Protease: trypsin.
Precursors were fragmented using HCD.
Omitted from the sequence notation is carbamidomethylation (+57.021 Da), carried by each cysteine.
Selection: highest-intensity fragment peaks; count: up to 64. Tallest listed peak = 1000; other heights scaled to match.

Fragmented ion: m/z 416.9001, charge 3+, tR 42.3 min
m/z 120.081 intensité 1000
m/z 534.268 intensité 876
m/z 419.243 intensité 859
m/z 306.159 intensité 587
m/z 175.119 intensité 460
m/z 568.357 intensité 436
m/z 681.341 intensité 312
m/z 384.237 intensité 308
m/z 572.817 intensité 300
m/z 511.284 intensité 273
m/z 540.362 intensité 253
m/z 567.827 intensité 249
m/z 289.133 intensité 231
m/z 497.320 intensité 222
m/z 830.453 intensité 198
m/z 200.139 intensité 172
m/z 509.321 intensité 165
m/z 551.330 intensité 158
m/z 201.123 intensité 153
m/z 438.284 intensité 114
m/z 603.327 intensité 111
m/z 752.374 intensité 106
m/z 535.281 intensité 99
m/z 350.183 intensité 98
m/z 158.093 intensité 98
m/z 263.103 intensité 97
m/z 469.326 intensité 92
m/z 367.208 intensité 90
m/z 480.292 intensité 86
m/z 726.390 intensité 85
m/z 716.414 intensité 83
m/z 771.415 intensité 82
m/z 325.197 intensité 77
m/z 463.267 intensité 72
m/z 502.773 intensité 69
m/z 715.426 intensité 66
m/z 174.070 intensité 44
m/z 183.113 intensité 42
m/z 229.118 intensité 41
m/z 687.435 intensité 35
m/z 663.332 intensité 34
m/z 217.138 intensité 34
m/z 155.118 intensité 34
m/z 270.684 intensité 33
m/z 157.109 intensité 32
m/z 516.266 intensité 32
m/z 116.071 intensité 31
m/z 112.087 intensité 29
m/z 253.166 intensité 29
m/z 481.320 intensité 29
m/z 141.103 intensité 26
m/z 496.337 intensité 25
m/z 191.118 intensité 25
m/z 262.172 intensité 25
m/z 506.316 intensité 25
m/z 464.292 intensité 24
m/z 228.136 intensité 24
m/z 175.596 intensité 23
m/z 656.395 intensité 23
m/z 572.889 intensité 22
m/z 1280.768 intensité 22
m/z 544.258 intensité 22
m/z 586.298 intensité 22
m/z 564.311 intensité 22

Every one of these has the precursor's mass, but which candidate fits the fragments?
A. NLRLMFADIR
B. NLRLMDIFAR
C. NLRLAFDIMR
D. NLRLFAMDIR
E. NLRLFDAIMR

C

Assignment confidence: confident, 99%
Labelled peaks:
m/z 120.081: F immonium
m/z 534.268: y4
m/z 419.243: y3
m/z 306.159: y2
m/z 175.119: y1
m/z 568.357: b5
m/z 681.341: y5
m/z 384.237: b3
m/z 511.284: y8^2
m/z 540.362: a5
m/z 567.827: y9^2
m/z 289.133: y2-17
m/z 497.320: b4
m/z 830.453: b7
m/z 200.139: a2
m/z 551.330: b5-17
m/z 201.123: internal-DI-28
m/z 752.374: y6
m/z 158.093: y1-17
m/z 263.103: internal-FD
m/z 469.326: a4
m/z 367.208: b3-17
m/z 480.292: b4-17
m/z 463.267: b8-18^2
m/z 502.773: y8-17^2
m/z 715.426: b6
m/z 229.118: internal-DI
m/z 687.435: a6
m/z 663.332: y5-18
m/z 157.109: y1-18
m/z 112.087: R-17 immonium
m/z 228.136: b2